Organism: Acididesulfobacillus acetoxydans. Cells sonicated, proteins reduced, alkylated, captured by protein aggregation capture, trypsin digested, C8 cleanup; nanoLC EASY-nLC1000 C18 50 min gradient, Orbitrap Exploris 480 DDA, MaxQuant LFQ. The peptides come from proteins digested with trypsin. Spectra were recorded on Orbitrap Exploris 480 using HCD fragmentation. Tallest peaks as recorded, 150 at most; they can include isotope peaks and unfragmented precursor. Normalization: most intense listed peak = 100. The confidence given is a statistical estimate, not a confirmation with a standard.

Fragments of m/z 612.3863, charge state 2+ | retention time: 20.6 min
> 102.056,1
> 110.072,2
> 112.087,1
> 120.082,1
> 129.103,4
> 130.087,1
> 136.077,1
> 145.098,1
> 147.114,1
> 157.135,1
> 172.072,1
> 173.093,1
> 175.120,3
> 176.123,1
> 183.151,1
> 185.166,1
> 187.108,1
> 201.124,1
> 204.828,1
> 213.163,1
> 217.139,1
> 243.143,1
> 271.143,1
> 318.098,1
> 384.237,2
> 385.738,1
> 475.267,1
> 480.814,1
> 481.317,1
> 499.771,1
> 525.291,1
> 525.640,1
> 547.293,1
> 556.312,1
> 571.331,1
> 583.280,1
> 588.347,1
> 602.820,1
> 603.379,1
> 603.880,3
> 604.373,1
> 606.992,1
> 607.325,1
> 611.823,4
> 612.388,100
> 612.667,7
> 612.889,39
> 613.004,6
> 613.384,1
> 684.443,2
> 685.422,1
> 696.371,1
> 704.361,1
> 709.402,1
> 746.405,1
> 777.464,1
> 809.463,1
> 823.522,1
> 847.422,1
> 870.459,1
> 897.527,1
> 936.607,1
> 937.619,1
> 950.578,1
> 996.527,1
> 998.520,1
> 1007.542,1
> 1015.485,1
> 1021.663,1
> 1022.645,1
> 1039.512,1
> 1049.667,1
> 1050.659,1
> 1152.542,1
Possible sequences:
1. NGVIRPLLSVR - confident
Elemental formula: C54H98N18O14
Calculated monoisotopic mass: 1222.7510 Da
Share of listed intensity explained: 74%
Precursor neutral mass: 1222.758 Da
Residues the ladder does not order: N1-G2, I4-R5, P6-S9
Assignments: 112.087 -> imm(R-NH3), 172.072 -> b2, 175.120 -> y1, 176.123 -> y1 13C, 243.143 -> a3, 271.143 -> b3, 603.379 -> prec-H2O²⁺, 603.880 -> prec-NH3²⁺, 612.388 -> prec²⁺, 612.889 -> prec²⁺ 13C, 684.443 -> y6, 823.522 -> y7-NH3, 936.607 -> y8-NH3, 937.619 -> y8-NH3 13C, 950.578 -> b9, 1021.663 -> a10, 1049.667 -> b10